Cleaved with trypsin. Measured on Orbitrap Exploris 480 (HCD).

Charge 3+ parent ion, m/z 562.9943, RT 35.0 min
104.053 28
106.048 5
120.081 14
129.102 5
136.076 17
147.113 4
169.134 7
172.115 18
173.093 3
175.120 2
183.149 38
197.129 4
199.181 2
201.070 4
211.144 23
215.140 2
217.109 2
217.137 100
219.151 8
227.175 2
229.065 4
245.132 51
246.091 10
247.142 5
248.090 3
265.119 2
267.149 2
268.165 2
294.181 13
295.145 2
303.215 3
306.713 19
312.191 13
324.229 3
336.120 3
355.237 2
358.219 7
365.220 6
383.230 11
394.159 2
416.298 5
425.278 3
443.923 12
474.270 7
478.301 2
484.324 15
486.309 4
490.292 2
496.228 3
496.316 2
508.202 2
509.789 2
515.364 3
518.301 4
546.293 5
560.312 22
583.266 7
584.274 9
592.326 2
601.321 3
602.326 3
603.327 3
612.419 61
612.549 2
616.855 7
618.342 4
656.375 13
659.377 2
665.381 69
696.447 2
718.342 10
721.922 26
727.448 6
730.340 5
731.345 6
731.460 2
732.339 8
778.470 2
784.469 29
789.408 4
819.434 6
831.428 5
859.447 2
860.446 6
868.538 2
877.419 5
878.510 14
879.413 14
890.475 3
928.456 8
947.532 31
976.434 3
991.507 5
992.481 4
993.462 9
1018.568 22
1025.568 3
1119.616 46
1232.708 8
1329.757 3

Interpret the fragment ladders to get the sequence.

Since the precursor at m/z 562.9943 has charge 3+, its neutral mass is 1685.961 Da.

In the y series, reading runs from the C-terminus and begins at water plus a proton (19.018):
y1 147.113: +128.095 = K
y2 303.215: +156.102 = R
y3 416.298: +113.083 = L/I
y4 515.364: +99.066 = V
y5 612.419: +97.055 = P
y6 727.448: +115.029 = D
y7 784.469: +57.021 = G
y8 947.532: +163.063 = Y
y9 1018.568: +71.036 = A
y10 1119.616: +101.048 = T
y11 1232.708: +113.092 = L/I
y12 1329.757: +97.049 = P
The last y ion falls 357.21 short of MH+, which corresponds to a gap that this step does not resolve

b ladder (N-terminus first), start = proton (1.007):
b2 245.132: +244.125 = possibly F + P, or L/I + M
b3 358.219: +113.087 = L/I

These singly charged ions give only part of the sequence: [244.125]LPLTAYGDPVLRK. Leu and Ile weigh the same, so both are written L.

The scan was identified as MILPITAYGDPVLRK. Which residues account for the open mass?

Gap 244.125 -> MI (244.125)
The whole peptide comes to 1685.954 Da, against 1685.961 measured.

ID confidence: 0.99
Fragment matches: 147.113 y1, 303.215 y2, 416.298 y3, 515.364 y4, 612.419 y5, 306.713 y5^2, 727.448 y6, 784.469 y7, 947.532 y8, 474.270 y8^2, 1018.568 y9, 509.789 y9^2, 1119.616 y10, 560.312 y10^2, 1232.708 y11, 616.855 y11^2, 1329.757 y12, 665.381 y12^2, 443.923 y12^3, 721.922 y13^2, 778.470 y14^2, 245.132 b2, 358.219 b3, 129.102 y1-H2O, 656.375 y12-H2O^2, 217.137 a2, 169.134 int(PV-CO), 173.093 int(TA), 183.149 int(LP-CO), 197.129 int(PV), 199.181 int(IL-CO), 211.144 int(LP), 215.140 int(IT), 227.175 int(IL), 294.181 int(PIT-H2O), 312.191 int(PIT), 324.229 int(ILP), 336.120 int(YGD), 383.230 int(PITA), 425.278 int(LPIT), 546.293 int(PITAY), 104.053 imm. M, 136.076 imm. Y